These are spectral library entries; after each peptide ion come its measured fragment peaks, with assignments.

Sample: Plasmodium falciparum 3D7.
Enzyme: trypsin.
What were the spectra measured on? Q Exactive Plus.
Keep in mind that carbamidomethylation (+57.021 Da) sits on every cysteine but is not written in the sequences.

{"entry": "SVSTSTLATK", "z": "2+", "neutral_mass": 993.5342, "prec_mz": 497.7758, "ions": [[112.09, 0.02], [114.09, 0.06], [115.09, 0.01], [116.07, 0.03], [120.08, 0.02], [129.10, 0.07, "y1-H2O"], [130.09, 0.03, "y1-NH3"], [136.08, 0.03], [143.08, 0.02], [144.08, 0.01], [147.11, 0.04, "y1"], [156.11, 0.02], [157.11, 0.02], [158.09, 0.02], [159.11, 1.00, "a2"], [161.09, 0.02, "internal ST-CO"], [171.08, 0.03, "internal ST-H2O"], [173.13, 0.01], [175.12, 0.13], [183.12, 0.02], [187.11, 0.25, "b2"], [189.09, 0.02, "internal ST"], [211.12, 0.01], [215.14, 0.02, "internal TL"], [248.16, 0.04, "y2"], [256.13, 0.02, "b3-H2O"], [258.11, 0.01], [271.18, 0.03], [274.14, 0.02, "b3"], [319.20, 0.06, "y3"], [341.15, 0.01], [343.20, 0.01], [359.16, 0.03], [377.16, 0.01, "internal STST"], [386.71, 0.03], [395.72, 0.02, "y8-H2O 2+"], [432.28, 0.02, "y4"], [454.23, 0.02], [462.26, 0.01], [472.24, 0.02], [489.25, 0.14], [525.27, 0.02], [533.34, 0.02, "y5"], [543.28, 0.01], [607.35, 0.02], [608.25, 0.04], [620.36, 0.09, "y6"], [679.33, 0.04], [690.30, 0.02], [707.33, 0.06], [721.41, 0.07, "y7"], [767.39, 0.02], [772.42, 0.03], [790.43, 0.04, "y8-H2O"], [792.42, 0.04], [808.44, 0.59, "y8"], [820.42, 0.04], [838.43, 0.05], [935.49, 0.02], [957.51, 0.03]]}
Conf.: secure

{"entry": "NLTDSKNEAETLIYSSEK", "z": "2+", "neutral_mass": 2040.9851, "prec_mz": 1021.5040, "ions": [[110.07, 0.07], [129.10, 0.67, "y1-H2O"], [130.07, 0.06], [130.09, 0.13, "y1-NH3"], [136.08, 0.16, "Imm-Y"], [147.11, 0.24, "y1"], [155.12, 0.06], [175.09, 0.28], [187.07, 0.13], [200.14, 0.54, "a2"], [211.11, 0.06, "b2-NH3"], [215.14, 0.05, "internal LT"], [216.14, 0.14, "internal SK"], [217.08, 0.05, "internal TD"], [226.12, 0.10], [228.13, 0.52, "b2"], [240.13, 0.05], [258.15, 0.18, "y2-H2O"], [276.16, 0.14, "y2"], [304.11, 0.07, "internal TDS"], [313.16, 0.06], [316.12, 0.05], [329.18, 0.19, "b3"], [363.19, 0.29, "y3"], [404.16, 0.05], [444.21, 0.07, "b4"], [450.22, 0.51, "y4"], [602.78, 0.11], [613.28, 1.00, "y5"], [650.32, 0.07, "b12-NH3 2+"], [659.33, 0.05, "b6"], [726.37, 0.30, "y6"], [756.37, 0.05, "y13 2+"], [772.46, 0.06], [773.36, 0.05, "b7"], [799.90, 0.14, "y14 2+"], [838.38, 0.05], [839.45, 0.15, "y7"], [902.42, 0.16, "b8"], [907.93, 0.23, "y16 2+"], [908.43, 0.29, "y16 2+ isotope"], [908.95, 0.05], [940.51, 0.23, "y8"], [1003.99, 0.07], [1012.50, 0.16, "p-H2O 2+"], [1013.00, 0.58, "p-NH3 2+"], [1069.54, 0.16, "y9"], [1102.51, 0.06, "b10"], [1140.58, 0.26, "y10"], [1202.55, 0.13], [1203.54, 0.12, "b11"], [1267.56, 0.05], [1269.62, 0.13, "y11"], [1270.62, 0.14, "y11 isotope"], [1316.63, 0.07, "b12"], [1365.66, 0.05, "y12-H2O"], [1383.67, 0.39, "y12"], [1385.69, 0.06], [1429.71, 0.06, "b13"], [1430.72, 0.06, "b13 isotope"], [1511.79, 0.10], [1598.79, 0.11, "y14"], [1713.82, 0.07, "y15"], [1814.82, 0.06]]}
Conf.: secure

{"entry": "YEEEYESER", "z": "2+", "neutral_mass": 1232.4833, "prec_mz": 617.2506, "ions": [[102.06, 0.07, "Imm-E"], [110.07, 0.04], [119.05, 0.06], [120.08, 0.01], [129.10, 0.07], [130.09, 0.03], [136.08, 1.00, "Imm-Y"], [144.08, 0.02], [147.04, 0.02], [147.11, 0.04], [158.09, 0.02, "y1-NH3"], [175.12, 0.16, "y1"], [195.08, 0.01], [199.18, 0.03], [200.14, 0.05], [202.09, 0.09], [216.10, 0.02], [217.08, 0.01, "internal ES"], [220.10, 0.02], [228.13, 0.02], [231.10, 0.02, "internal EE-CO"], [241.08, 0.06, "internal EE-H2O"], [247.11, 0.03], [250.12, 0.03], [259.09, 0.06, "internal EE"], [265.12, 0.61, "a2"], [275.10, 0.02, "b2-H2O"], [278.11, 0.02], [288.20, 0.09], [293.11, 0.34, "b2"], [304.16, 0.02, "y2"], [342.16, 0.02, "y5 2+"], [370.12, 0.02], [374.17, 0.02, "y3-NH3"], [376.15, 0.01], [391.19, 0.17, "y3"], [393.14, 0.02], [404.15, 0.03, "b3-H2O"], [422.16, 0.06, "b3"], [502.23, 0.03, "y4-H2O"], [520.24, 0.16, "y4"], [551.20, 0.02, "b4"], [607.81, 0.02], [608.31, 0.03], [627.32, 0.02], [633.33, 0.01], [666.28, 0.01, "y5-NH3"], [683.30, 0.30, "y5"], [741.36, 0.03], [794.33, 0.04, "y6-H2O"], [812.34, 0.24, "y6"], [840.44, 0.02], [875.44, 0.01], [893.45, 0.02], [902.49, 0.01], [905.38, 0.01], [923.37, 0.10, "y7-H2O"], [941.39, 0.70, "y7"], [955.46, 0.03], [956.44, 0.02], [1004.49, 0.03], [1034.40, 0.01], [1052.42, 0.06, "y8-H2O"], [1070.43, 0.17, "y8"]]}
Conf.: secure

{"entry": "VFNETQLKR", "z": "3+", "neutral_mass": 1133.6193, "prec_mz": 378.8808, "ions": [[101.07, 0.02, "Imm-Q"], [102.06, 0.04, "Imm-E"], [103.05, 0.04], [120.08, 1.00, "Imm-F"], [129.10, 0.11], [130.09, 0.02], [136.08, 0.03], [147.11, 0.03], [157.13, 0.02], [173.13, 0.02], [175.12, 0.20, "y1"], [181.06, 0.02], [185.06, 0.02], [195.08, 0.01], [199.07, 0.03], [212.10, 0.02, "internal TQ-H2O"], [216.10, 0.09, "internal NE-CO"], [217.10, 0.08], [219.15, 0.27, "a2"], [226.08, 0.05, "internal NE-H2O"], [230.11, 0.02, "internal TQ"], [234.12, 0.02, "internal FN-CO"], [244.09, 0.08, "internal NE"], [245.09, 0.05], [247.14, 0.04, "b2"], [262.12, 0.11, "internal FN"], [267.15, 0.01], [286.19, 0.02, "y2-NH3"], [303.21, 0.07, "y2"], [314.20, 0.02, "y5-H2O 2+"], [323.21, 0.05, "y5 2+"], [327.13, 0.02, "internal NET-H2O"], [345.14, 0.02, "internal NET"], [369.72, 0.02], [387.73, 0.04, "y6 2+"], [390.21, 0.03], [391.16, 0.02, "internal FNE"], [392.72, 0.04], [416.30, 0.11, "y3"], [426.74, 0.03], [427.23, 0.05], [427.73, 0.03], [435.74, 0.03, "y7-H2O 2+"], [436.24, 0.07, "y7-NH3 2+"], [444.75, 0.18, "y7 2+"], [450.24, 0.02], [500.76, 0.02], [509.28, 0.02, "y8-H2O 2+"], [509.77, 0.04, "y8-NH3 2+"], [518.28, 0.13, "y8 2+"], [527.33, 0.03, "y4-NH3"], [544.36, 0.14, "y4"], [558.32, 0.01], [574.33, 0.04], [615.31, 0.06], [628.38, 0.02, "y5-NH3"], [645.41, 0.34, "y5"], [756.44, 0.03, "y6-H2O"], [757.43, 0.02], [774.45, 0.17, "y6"], [784.43, 0.04], [871.47, 0.04, "y7-NH3"], [888.49, 0.07, "y7"], [899.46, 0.05]]}
Conf.: secure